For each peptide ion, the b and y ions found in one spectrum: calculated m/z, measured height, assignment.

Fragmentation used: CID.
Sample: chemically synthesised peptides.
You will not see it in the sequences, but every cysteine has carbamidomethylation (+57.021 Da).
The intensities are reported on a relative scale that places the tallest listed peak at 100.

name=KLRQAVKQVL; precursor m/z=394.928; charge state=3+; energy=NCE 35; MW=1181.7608
[132.102,12] <y1>
[231.170,6] <y2>
[299.195,1] <b5^2+>
[348.729,6] <b6^2+>
[359.229,5] <y3>
[412.777,15] <b7^2+>
[471.298,15] <y8^2+>
[476.806,21] <b8^2+>
[487.324,6] <y4>
[526.346,100] <b4>
[527.840,58] <y9^2+>
[586.392,2] <y5>
[696.452,5] <b6>
$$$$

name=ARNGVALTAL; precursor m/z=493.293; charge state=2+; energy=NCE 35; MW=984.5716
[203.139,18] <y2>
[304.187,20] <y3>
[342.188,2] <b3>
[392.227,17] <b8^2+>
[399.210,5] <b4>
[417.271,9] <y4>
[427.746,100] <b9^2+>
[457.775,2] <y9^2+>
[498.278,3] <b5>
[569.315,11] <b6>
[587.376,2] <y6>
[682.399,44] <b7>
[758.441,3] <y8>
[783.447,36] <b8>
[854.484,18] <b9>
$$$$

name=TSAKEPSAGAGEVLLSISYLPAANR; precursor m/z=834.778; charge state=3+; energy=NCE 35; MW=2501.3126
[289.162,2] <y2>
[360.199,1] <y3>
[431.236,1] <y4>
[517.262,2] <b5>
[528.289,100] <y5>
[593.291,1] <b13^2+>
[641.373,37] <y6>
[649.833,3] <b14^2+>
[706.375,8] <b15^2+>
[749.891,10] <b16^2+>
[804.436,37] <y7>
[806.433,23] <b17^2+>
[849.949,9] <b18^2+>
[865.975,2] <y17^2+>
[891.468,44] <y8>
[900.442,1] <b10>
[931.481,25] <b19^2+>
[988.023,86] <b20^2+>
[1004.552,10] <y9>
[1036.549,1] <b21^2+>
[1072.068,3] <b22^2+>
[1091.584,9] <y10>
[1107.586,5] <b23^2+>
[1164.608,2] <b24^2+>
[1204.668,3] <y11>
$$$$

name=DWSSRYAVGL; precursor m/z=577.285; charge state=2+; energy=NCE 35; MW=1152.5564
[189.123,25] <y2>
[288.192,14] <y3>
[302.114,16] <b2>
[359.229,3] <y4>
[383.216,1] <y7^2+>
[389.146,4] <b3>
[426.732,1] <y8^2+>
[433.693,6] <b7^2+>
[476.178,3] <b4>
[483.227,34] <b8^2+>
[511.738,37] <b9^2+>
[519.772,3] <y9^2+>
[522.292,6] <y5>
[632.279,8] <b5>
[678.393,3] <y6>
[765.425,9] <y7>
[795.342,7] <b6>
[852.457,44] <y8>
[866.379,39] <b7>
[965.448,100] <b8>
[1022.469,9] <b9>
$$$$

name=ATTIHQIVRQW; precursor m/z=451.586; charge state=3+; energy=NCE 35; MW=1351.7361
[173.092,6] <b2>
[383.216,2] <b7^2+>
[483.767,2] <y7^2+>
[489.257,2] <y3>
[540.309,10] <y8^2+>
[574.830,6] <b10^2+>
[588.325,6] <y4>
[590.833,100] <y9^2+>
[641.357,6] <y10^2+>
$$$$

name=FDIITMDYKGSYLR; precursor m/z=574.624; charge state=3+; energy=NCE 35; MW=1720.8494
[175.119,2] <y1>
[263.103,10] <b2>
[288.203,2] <y2>
[376.187,10] <b3>
[443.743,20] <y7^2+>
[451.266,2] <y3>
[489.271,6] <b4>
[501.256,7] <y8^2+>
[538.298,3] <y4>
[564.276,3] <b9^2+>
[566.776,12] <y9^2+>
[590.318,2] <b5>
[592.786,2] <b10^2+>
[595.320,4] <y5>
[617.300,68] <y10^2+>
[673.842,77] <y11^2+>
[717.834,2] <b12^2+>
[721.359,4] <b6>
[723.415,2] <y6>
[730.384,100] <y12^2+>
[774.376,4] <b13^2+>
[787.898,18] <y13^2+>
[836.386,3] <b7>
$$$$

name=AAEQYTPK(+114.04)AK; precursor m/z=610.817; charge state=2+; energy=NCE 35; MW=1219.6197
[218.150,4] <y2>
[272.124,9] <b3>
[329.698,3] <y5^2+>
[400.183,10] <b4>
[411.229,2] <y6^2+>
[460.288,3] <y3>
[475.259,10] <y7^2+>
[502.246,1] <b8^2+>
[537.764,2] <b9^2+>
[539.780,19] <y8^2+>
[557.341,100] <y4>
[563.246,25] <b5>
[575.299,11] <y9^2+>
[658.388,65] <y5>
[664.294,24] <b6>
[761.346,1] <b7>
[821.452,57] <y6>
[949.510,19] <y7>
[1003.484,6] <b8>
[1074.521,8] <b9>
[1078.553,2] <y8>
$$$$

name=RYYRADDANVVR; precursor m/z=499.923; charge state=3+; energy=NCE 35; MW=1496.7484
[175.119,10] <y1>
[274.187,4] <y2>
[320.172,10] <b2>
[355.690,2] <b5^2+>
[373.256,5] <y3>
[413.204,100] <b6^2+>
[470.717,97] <b7^2+>
[483.235,3] <b3>
[487.299,5] <y4>
[506.236,5] <b8^2+>
[558.336,49] <y5>
[563.257,16] <b9^2+>
[589.799,4] <y10^2+>
[612.791,28] <b10^2+>
[639.336,2] <b4>
[662.326,24] <b11^2+>
[671.331,25] <y11^2+>
[673.363,40] <y6>
[788.390,3] <y7>
[859.427,3] <y8>
$$$$

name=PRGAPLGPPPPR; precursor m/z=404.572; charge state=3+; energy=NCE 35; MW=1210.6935
[127.584,1] <b2^2+>
[233.642,4] <y4^2+>
[240.140,2] <b5^2+>
[282.169,100] <y5^2+>
[296.682,6] <b6^2+>
[311.183,34] <b3>
[325.193,21] <b7^2+>
[369.224,6] <y3>
[373.719,41] <b8^2+>
[382.220,1] <b4>
[415.748,1] <y8^2+>
[422.245,4] <b9^2+>
[466.277,44] <y4>
[563.330,12] <y5>
[592.357,20] <b6>
[620.352,5] <y6>
[649.378,46] <b7>
$$$$

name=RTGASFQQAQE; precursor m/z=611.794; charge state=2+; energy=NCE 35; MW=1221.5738
[258.156,12] <b2>
[276.119,11] <y2>
[310.661,1] <b6^2+>
[347.156,8] <y3>
[374.690,2] <b7^2+>
[386.215,9] <b4>
[438.720,9] <b8^2+>
[473.247,8] <b5>
[474.238,31] <b9^2+>
[475.215,11] <y4>
[538.268,100] <b10^2+>
[603.273,9] <y5>
[620.315,14] <b6>
[748.374,29] <b7>
[750.342,4] <y6>
[837.374,5] <y7>
[876.432,36] <b8>
[947.469,51] <b9>
[965.432,2] <y9>
[1075.528,7] <b10>
$$$$

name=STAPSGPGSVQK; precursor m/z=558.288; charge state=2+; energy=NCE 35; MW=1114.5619
[189.087,2] <b2>
[260.124,2] <b3>
[275.171,2] <y2>
[374.240,1] <y3>
[428.730,100] <y9^2+>
[444.209,3] <b5>
[464.248,65] <y10^2+>
[501.230,3] <b6>
[514.772,3] <y11^2+>
[615.346,7] <y6>
[672.367,7] <y7>
[742.337,2] <b9>
[759.400,4] <y8>
[841.405,4] <b10>
[856.452,39] <y9>
[927.489,5] <y10>
[969.464,5] <b11>
$$$$